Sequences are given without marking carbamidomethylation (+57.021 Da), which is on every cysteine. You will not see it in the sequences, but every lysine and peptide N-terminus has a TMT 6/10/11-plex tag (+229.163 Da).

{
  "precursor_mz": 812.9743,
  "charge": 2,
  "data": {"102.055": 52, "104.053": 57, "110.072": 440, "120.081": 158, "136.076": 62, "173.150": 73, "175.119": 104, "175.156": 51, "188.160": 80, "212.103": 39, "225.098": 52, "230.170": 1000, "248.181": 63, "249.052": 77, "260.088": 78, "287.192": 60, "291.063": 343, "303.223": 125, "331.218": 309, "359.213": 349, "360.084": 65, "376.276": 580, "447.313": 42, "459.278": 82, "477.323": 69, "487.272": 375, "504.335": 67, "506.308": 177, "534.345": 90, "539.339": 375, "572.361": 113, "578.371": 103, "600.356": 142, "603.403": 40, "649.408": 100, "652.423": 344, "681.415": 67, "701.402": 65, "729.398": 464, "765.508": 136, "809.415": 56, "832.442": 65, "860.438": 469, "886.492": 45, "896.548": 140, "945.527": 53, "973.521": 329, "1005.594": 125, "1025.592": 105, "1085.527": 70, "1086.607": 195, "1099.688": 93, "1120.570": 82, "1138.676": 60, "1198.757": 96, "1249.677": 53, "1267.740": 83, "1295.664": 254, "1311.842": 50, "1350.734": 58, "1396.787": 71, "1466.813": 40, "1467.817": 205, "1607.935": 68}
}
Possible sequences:
- EQLEMILYK, 0.99
Elemental formula: C69[13C]8H127N13[15N]2O20S | Monoisotopic mass: 1623.9312 Da | Bonds covered: 8 of 8 | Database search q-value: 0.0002 | Measured neutral mass: 1623.934 Da | Residues the ladder does not order: none
Annotation:
y1: 376.28
y2: 539.34
y3: 652.42
y4: 765.51
y5: 896.55
y6: 1025.59
y7: 1138.68
b1: 359.21
b2: 487.27
b3: 600.36
b4: 729.40
b5: 860.44
b6: 973.52
b7: 1086.61
b8: 1249.68
a1: 331.22
a2: 459.28
a3: 572.36
a4: 701.40
a5: 832.44
a6: 945.53
E immonium: 102.06
M immonium: 104.05
Y immonium: 136.08
tag ion: 230.17

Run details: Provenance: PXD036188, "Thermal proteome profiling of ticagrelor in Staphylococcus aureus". Species sampled: Staphylococcus aureus. Sample details: tmt mix: ticagrelor doses and temperatures (2D thermal proteome profiling). Proteolysis was carried out with trypsin. MS/MS acquired on Q Exactive.